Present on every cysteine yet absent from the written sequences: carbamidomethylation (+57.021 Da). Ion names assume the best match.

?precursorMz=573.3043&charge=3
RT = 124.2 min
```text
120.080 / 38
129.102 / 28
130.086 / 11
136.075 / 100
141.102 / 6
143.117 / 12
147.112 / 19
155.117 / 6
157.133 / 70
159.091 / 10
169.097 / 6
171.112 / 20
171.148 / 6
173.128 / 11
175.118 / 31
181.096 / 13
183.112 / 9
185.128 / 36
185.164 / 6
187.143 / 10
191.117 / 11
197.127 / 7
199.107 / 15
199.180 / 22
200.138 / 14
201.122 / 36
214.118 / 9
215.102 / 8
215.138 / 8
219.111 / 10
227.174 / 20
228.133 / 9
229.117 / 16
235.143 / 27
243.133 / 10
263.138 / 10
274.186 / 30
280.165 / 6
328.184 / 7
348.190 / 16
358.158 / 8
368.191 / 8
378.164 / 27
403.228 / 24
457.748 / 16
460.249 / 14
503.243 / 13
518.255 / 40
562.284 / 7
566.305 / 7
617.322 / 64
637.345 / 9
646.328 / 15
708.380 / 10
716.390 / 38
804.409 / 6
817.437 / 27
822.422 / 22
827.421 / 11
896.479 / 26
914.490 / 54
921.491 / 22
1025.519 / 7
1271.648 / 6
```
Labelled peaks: imm Y at 136.075; a2 at 157.133; int PT-CO at 171.112; int TV-CO at 173.128; y1 at 175.118; int PT-H2O at 181.096; int TV-H2O at 183.112; b2 at 185.128; int PT at 199.107; int TV at 201.122; int VD at 215.102; int LE-CO at 215.138; int DL at 229.117; int YV-CO at 235.143; int LE at 243.133; int YV at 263.138; y2 at 274.186; int VDL at 328.184; b3 at 348.190; int DLE at 358.158; int YVD at 378.164; y3 at 403.228; y8++ at 457.748; y4 at 518.255; b5 at 562.284; y5 at 617.322; y6 at 716.390; b7 at 804.409; y7 at 817.437; y8-H2O at 896.479; y8 at 914.490; y9-H2O at 1025.519; y11 at 1271.648
Leading candidate: ALYVDLEPTVVDEVR
Est. probability: 99%
Also possible: none
Modified residues: none
Molecular formula: C77H124N18O26
Calculated mass: 1716.8934 Da
Intensity explained: 67%
Bonds covered: 12 of 14
Protein match: Tubulin alpha chain (tuba5, A0A671U7Z7)
Position in protein: 66-80
Taxon: Sparus aurata
Order not shown by the fragments: A1-L2, L6-E7

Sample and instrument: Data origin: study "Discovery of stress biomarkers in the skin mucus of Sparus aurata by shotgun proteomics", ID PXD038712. The specimen is from Sparus aurata. The digesting enzyme was trypsin. The measurements were made on Q Exactive.